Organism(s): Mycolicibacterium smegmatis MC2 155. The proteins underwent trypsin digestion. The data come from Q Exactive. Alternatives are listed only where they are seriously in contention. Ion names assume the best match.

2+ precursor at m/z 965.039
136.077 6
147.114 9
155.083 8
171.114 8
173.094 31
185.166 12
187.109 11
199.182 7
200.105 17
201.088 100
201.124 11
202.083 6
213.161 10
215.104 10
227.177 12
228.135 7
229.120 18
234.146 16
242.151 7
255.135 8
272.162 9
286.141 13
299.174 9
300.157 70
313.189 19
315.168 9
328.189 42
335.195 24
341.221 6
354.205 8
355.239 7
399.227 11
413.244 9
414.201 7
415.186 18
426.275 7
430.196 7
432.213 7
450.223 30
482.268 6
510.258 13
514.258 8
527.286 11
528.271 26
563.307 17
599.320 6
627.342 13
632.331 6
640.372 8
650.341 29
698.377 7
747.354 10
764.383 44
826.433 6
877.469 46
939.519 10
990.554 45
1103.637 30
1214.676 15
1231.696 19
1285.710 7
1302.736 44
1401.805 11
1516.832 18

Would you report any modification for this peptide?
No modifications to list.

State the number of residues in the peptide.
Peptide length = 18 residues.

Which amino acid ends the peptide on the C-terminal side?
K = lysine.

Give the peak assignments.
y1 = 147.114, VA internal = 171.114, a2 = 173.094, VL-CO internal = 185.166, DV-CO internal = 187.109, LL-CO internal = 199.182, AQ internal = 200.105, b2 = 201.088, SL internal = 201.124, NS internal = 202.083, VL internal = 213.161, DV internal = 215.104, LL internal = 227.177, LN internal = 228.135, EV internal = 229.120, y2 = 234.146, QL internal = 242.151, a3 = 272.162, DVA internal = 286.141, VAQ internal = 299.174, b3 = 300.157, AQL internal = 313.189, LNS internal = 315.168, VLD internal = 328.189, y3 = 335.195, LLN internal = 341.221, QLL internal = 355.239, LDVA internal = 399.227, b4 = 413.244, DVAQ internal = 414.201, AQLL internal = 426.275, NSLD internal = 430.196, y4-H2O = 432.213, y4 = 450.223, b5-H2O = 510.258, b5 = 528.271, y5 = 563.307, b6 = 627.342, y6-H2O = 632.331, y6 = 650.341, b7 = 698.377, y7-NH3 = 747.354, y7 = 764.383, b8 = 826.433, y8 = 877.469, b9 = 939.519, y9 = 990.554, y10 = 1103.637, y11-NH3 = 1214.676, y11 = 1231.696, y12-NH3 = 1285.710, y12 = 1302.736, y13 = 1401.805, y14 = 1516.832

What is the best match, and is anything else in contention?
#1 AEVLDVAQLLLNSLDTSK [confident, 99%]